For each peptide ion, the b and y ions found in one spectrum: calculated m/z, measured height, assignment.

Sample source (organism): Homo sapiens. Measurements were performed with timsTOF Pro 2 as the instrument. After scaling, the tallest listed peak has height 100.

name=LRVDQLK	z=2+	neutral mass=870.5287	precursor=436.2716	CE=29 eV
	moz = 260.197 rel_int = 9.0 ion = y2+
	moz = 270.192 rel_int = 7.1 ion = b2+
	moz = 369.261 rel_int = 18.4 ion = b3+
	moz = 484.288 rel_int = 100.0 ion = b4+
	moz = 503.282 rel_int = 11.6 ion = y4+
	moz = 602.351 rel_int = 3.5 ion = y5+
	moz = 612.346 rel_int = 34.2 ion = b5+
	moz = 725.430 rel_int = 13.5 ion = b6+

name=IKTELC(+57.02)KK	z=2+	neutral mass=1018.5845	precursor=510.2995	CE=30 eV
	moz = 275.208 rel_int = 15.9 ion = y2+
	moz = 435.238 rel_int = 30.4 ion = y3+
	moz = 472.277 rel_int = 26.8 ion = b4+
	moz = 548.323 rel_int = 100.0 ion = y4+
	moz = 677.365 rel_int = 68.8 ion = y5+
	moz = 778.413 rel_int = 81.2 ion = y6+
	moz = 906.508 rel_int = 8.0 ion = y7+

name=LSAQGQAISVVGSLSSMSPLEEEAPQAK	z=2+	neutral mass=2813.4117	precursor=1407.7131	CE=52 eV
	moz = 443.261 rel_int = 80.0 ion = y4+
	moz = 514.298 rel_int = 21.7 ion = y5+
	moz = 585.299 rel_int = 18.3 ion = b6+
	moz = 772.384 rel_int = 100.0 ion = y7+
	moz = 1054.589 rel_int = 18.3 ion = b11+
	moz = 1111.611 rel_int = 20.0 ion = b12+
	moz = 1198.595 rel_int = 81.7 ion = y11+
	moz = 1198.643 rel_int = 46.7 ion = b13+
	moz = 1311.727 rel_int = 33.3 ion = b14+
	moz = 1398.759 rel_int = 36.7 ion = b15+
	moz = 1485.791 rel_int = 41.7 ion = b16+
	moz = 1503.700 rel_int = 53.3 ion = y14+
	moz = 1616.831 rel_int = 16.7 ion = b17+

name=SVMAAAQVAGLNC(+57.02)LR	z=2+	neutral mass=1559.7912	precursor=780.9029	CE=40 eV
	moz = 187.108 rel_int = 75.3 ion = b2+
	moz = 318.148 rel_int = 59.1 ion = b3+
	moz = 389.185 rel_int = 77.4 ion = b4+
	moz = 448.234 rel_int = 48.4 ion = y3+
	moz = 460.222 rel_int = 45.2 ion = b5+
	moz = 531.260 rel_int = 51.6 ion = b6+
	moz = 562.277 rel_int = 67.7 ion = y4+
	moz = 659.318 rel_int = 58.1 ion = b7+
	moz = 675.361 rel_int = 97.9 ion = y5+
	moz = 732.382 rel_int = 49.5 ion = y6+
	moz = 758.387 rel_int = 100.0 ion = b8+
	moz = 803.419 rel_int = 90.3 ion = y7+
	moz = 886.445 rel_int = 45.2 ion = b10+
	moz = 902.488 rel_int = 76.4 ion = y8+
	moz = 1030.546 rel_int = 10.8 ion = y9+
	moz = 1101.583 rel_int = 79.6 ion = y10+
	moz = 1172.620 rel_int = 53.8 ion = y11+
	moz = 1243.658 rel_int = 43.0 ion = y12+
	moz = 1374.698 rel_int = 30.1 ion = y13+

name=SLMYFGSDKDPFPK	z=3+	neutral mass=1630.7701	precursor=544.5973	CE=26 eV
	moz = 244.166 rel_int = 93.4 ion = y2+
	moz = 332.164 rel_int = 26.4 ion = b3+
	moz = 467.237 rel_int = 42.8 ion = y8++
	moz = 488.287 rel_int = 100.0 ion = y4+
	moz = 495.748 rel_int = 49.4 ion = y9++
	moz = 569.282 rel_int = 67.0 ion = y10++
	moz = 603.314 rel_int = 13.2 ion = y5+
	moz = 650.814 rel_int = 25.3 ion = y11++
	moz = 716.334 rel_int = 25.3 ion = y12++
	moz = 731.409 rel_int = 11.0 ion = y6+
	moz = 772.876 rel_int = 26.4 ion = y13++
	moz = 846.436 rel_int = 27.5 ion = y7+
	moz = 933.468 rel_int = 60.4 ion = y8+
	moz = 990.489 rel_int = 25.3 ion = y9+
	moz = 1137.557 rel_int = 12.1 ion = y10+

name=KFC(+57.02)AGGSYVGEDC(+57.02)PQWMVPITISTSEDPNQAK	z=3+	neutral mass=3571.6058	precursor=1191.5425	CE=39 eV
	moz = 436.201 rel_int = 44.8 ion = b3+
	moz = 460.251 rel_int = 30.5 ion = y4+
	moz = 557.304 rel_int = 78.1 ion = y5+
	moz = 672.331 rel_int = 63.8 ion = y6+
	moz = 750.881 rel_int = 70.5 ion = y14++
	moz = 800.415 rel_int = 11.4 ion = y15++
	moz = 801.374 rel_int = 40.9 ion = y7+
	moz = 828.843 rel_int = 63.8 ion = b15++
	moz = 871.377 rel_int = 9.5 ion = b8+
	moz = 888.406 rel_int = 39.0 ion = y8+
	moz = 921.882 rel_int = 36.2 ion = b16++
	moz = 958.975 rel_int = 21.9 ion = y17++
	moz = 970.445 rel_int = 51.4 ion = b9+
	moz = 987.403 rel_int = 61.9 ion = b17++
	moz = 989.453 rel_int = 47.6 ion = y9+
	moz = 1036.937 rel_int = 81.0 ion = b18++
	moz = 1071.530 rel_int = 25.7 ion = y19++
	moz = 1076.485 rel_int = 46.7 ion = y10+
	moz = 1085.463 rel_int = 9.5 ion = b19++
	moz = 1142.005 rel_int = 100.0 ion = b20++
	moz = 1151.546 rel_int = 14.3 ion = y20++
	moz = 1189.570 rel_int = 11.4 ion = y11+
	moz = 1192.529 rel_int = 54.3 ion = b21++
	moz = 1209.059 rel_int = 23.8 ion = y21++
	moz = 1249.071 rel_int = 23.8 ion = b22++
	moz = 1271.536 rel_int = 41.9 ion = b12+
	moz = 1273.581 rel_int = 27.6 ion = y22++
	moz = 1290.617 rel_int = 20.9 ion = y12+
	moz = 1292.587 rel_int = 21.9 ion = b23++
	moz = 1302.091 rel_int = 10.5 ion = y23++
	moz = 1386.627 rel_int = 9.5 ion = b25++
	moz = 1403.701 rel_int = 47.6 ion = y13+
	moz = 1431.567 rel_int = 23.8 ion = b13+
	moz = 1451.148 rel_int = 10.5 ion = b26++
	moz = 1500.754 rel_int = 63.8 ion = y14+
	moz = 1508.662 rel_int = 9.5 ion = b27++
	moz = 1599.822 rel_int = 29.5 ion = y15+

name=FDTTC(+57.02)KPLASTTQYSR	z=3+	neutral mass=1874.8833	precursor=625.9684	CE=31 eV
	moz = 263.103 rel_int = 78.6 ion = b2+
	moz = 277.140 rel_int = 100.0 ion = y4++
	moz = 425.214 rel_int = 31.4 ion = y3+
	moz = 553.273 rel_int = 88.6 ion = y4+
	moz = 562.291 rel_int = 57.1 ion = y10++
	moz = 626.338 rel_int = 62.8 ion = y11++
	moz = 654.321 rel_int = 51.4 ion = y5+
	moz = 755.368 rel_int = 58.6 ion = y6+
	moz = 807.401 rel_int = 61.4 ion = y14++
	moz = 842.400 rel_int = 68.6 ion = y7+
	moz = 913.437 rel_int = 64.3 ion = y8+
	moz = 1123.574 rel_int = 34.3 ion = y10+